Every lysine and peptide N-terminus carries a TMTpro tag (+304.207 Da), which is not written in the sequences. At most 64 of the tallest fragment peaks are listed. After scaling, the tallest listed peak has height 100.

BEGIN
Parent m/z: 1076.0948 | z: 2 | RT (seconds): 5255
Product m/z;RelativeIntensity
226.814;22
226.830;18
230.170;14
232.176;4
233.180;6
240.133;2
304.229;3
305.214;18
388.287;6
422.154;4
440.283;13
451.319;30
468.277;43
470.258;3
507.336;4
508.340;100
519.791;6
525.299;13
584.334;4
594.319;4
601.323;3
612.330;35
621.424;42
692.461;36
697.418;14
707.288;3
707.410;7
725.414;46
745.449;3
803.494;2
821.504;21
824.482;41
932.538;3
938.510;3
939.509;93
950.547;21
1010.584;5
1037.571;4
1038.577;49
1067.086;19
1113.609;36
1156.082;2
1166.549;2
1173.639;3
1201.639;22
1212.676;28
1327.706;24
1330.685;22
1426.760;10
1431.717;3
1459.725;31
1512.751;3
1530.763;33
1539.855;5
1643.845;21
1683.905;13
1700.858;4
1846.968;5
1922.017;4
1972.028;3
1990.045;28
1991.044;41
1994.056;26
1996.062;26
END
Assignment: YGSLVDVYEEAIGK
Match confidence: very strong, 99%
Monoisotopic mass: 2150.1756 Da | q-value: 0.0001 | Protein match: Long-chain-fatty-acid--CoA ligase (fadD, Q6MM42) | Location: 22-35 | Species: Bdellovibrio bacteriovorus | Precursor neutral mass: 2150.175 Da
Peak identities: y1 at 451.32 | y2 at 508.34 | y3 at 621.42 | y4 at 692.46 | y5 at 821.50 | y6 at 950.55 | y7 at 1113.61 | y8 at 1212.68 | y9 at 1327.71 | y10 at 1426.76 | y11 at 1539.86 | y13 at 1683.91 | b1 at 468.28 | b2 at 525.30 | b3 at 612.33 | b4 at 725.41 | b5 at 824.48 | b6 at 939.51 | b7 at 1038.58 | b8 at 1201.64 | b9 at 1330.69 | b10 at 1459.73 | b11 at 1530.76 | b12 at 1643.85 | b13 at 1700.86 | y5-H2O at 803.49 | y6-H2O at 932.54 | b3-H2O at 594.32 | b4-H2O at 707.41 | b11-H2O at 1512.75 | a1 at 440.28 | a3 at 584.33 | a4 at 697.42 | a7 at 1010.58 | a8 at 1173.64 | precursor-H2O²⁺ at 1067.09 | int. YEE at 422.15 | intact tag at 305.21

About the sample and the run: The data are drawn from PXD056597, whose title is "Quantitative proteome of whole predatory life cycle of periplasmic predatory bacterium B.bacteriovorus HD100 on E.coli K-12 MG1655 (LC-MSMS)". Sample: Bdellovibrio bacteriovorus HD100. Sample details: strain: HD100 and K-12 MG1655; material: cell pellet; genotype: wild type; medium: Ca/HEPES buffer. Enzyme: trypsin. Mass spectrometer: Orbitrap Fusion Lumos.